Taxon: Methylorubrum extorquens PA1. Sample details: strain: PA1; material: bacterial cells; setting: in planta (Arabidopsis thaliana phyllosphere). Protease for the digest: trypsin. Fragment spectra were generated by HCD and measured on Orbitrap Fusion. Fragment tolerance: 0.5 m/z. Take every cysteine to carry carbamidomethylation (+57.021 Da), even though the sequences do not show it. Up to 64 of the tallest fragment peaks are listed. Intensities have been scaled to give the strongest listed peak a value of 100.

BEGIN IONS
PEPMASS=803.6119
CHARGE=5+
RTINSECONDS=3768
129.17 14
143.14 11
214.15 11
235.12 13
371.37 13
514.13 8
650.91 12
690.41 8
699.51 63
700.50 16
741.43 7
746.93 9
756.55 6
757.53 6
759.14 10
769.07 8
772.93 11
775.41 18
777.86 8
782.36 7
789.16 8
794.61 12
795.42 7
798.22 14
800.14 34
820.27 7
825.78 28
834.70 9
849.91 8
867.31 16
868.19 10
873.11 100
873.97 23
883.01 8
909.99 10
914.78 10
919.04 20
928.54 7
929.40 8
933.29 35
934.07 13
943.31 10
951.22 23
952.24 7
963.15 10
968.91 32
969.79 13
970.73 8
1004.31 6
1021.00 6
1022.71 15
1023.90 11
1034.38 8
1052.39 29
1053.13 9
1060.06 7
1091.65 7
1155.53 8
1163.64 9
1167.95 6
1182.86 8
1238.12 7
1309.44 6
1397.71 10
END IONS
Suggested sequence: AAAAGPLKGVLGVTDRPNVSIDFNHDPHSSTFHLDQTK picked at isotope +1 [85%]
Modifications: none
Chemical formula: C176H274N52O56
Theoretical neutral mass: 4012.0191 Da
Cleavages seen: 10 of 37
Neutral mass: 4013.023 Da (M+1 peak)
Identified fragments:
129.17,y1-H2O+
143.14,b2+
214.15,b3+
371.37,y6++
650.91,y11++
699.51,y12++
741.43,y6+
789.16,b24+++
800.14,parent-H2O^5
834.70,b25+++
873.11,b26+++
951.22,b28+++
1052.39,b22++
1060.06,y28+++
1091.65,b32+++
1163.64,y10+
1182.86,b24++
1397.71,y12+